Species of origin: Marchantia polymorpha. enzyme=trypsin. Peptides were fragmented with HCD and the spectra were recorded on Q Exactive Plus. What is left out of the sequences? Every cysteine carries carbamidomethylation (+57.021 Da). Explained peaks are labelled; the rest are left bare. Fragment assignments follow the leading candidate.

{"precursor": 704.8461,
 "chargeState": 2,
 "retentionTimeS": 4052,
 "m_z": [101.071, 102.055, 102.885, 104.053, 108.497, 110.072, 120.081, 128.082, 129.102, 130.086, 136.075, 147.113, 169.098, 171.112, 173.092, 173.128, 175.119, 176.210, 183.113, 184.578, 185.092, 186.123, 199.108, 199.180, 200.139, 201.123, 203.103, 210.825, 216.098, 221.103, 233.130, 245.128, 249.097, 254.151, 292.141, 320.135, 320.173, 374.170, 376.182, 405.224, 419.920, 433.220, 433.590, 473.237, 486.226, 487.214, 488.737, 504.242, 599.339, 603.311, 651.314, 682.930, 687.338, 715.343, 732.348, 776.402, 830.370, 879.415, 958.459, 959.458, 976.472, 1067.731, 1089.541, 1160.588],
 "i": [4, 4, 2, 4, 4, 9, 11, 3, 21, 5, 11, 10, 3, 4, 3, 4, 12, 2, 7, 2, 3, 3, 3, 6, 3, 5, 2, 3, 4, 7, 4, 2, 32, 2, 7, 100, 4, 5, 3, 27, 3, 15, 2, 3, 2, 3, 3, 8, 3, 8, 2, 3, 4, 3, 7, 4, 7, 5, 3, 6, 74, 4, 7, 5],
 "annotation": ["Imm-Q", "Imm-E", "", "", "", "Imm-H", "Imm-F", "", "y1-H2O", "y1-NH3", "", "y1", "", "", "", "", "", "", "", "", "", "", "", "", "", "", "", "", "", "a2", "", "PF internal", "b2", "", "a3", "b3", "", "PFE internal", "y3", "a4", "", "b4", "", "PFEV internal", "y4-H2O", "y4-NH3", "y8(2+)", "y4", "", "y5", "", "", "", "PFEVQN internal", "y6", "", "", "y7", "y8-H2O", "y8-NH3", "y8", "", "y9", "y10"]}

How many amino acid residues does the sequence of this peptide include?
A total of 12 residues.

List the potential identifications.
[-17.0265]-QHALPFEVQNDK
Match confidence: 99%

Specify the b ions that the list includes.
b2, b3 and b4.

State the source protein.
Altered inheritance of mitochondria protein 24, mitochondrial (Mp_4g15130, A0AAF6BA37), residues 18 to 29.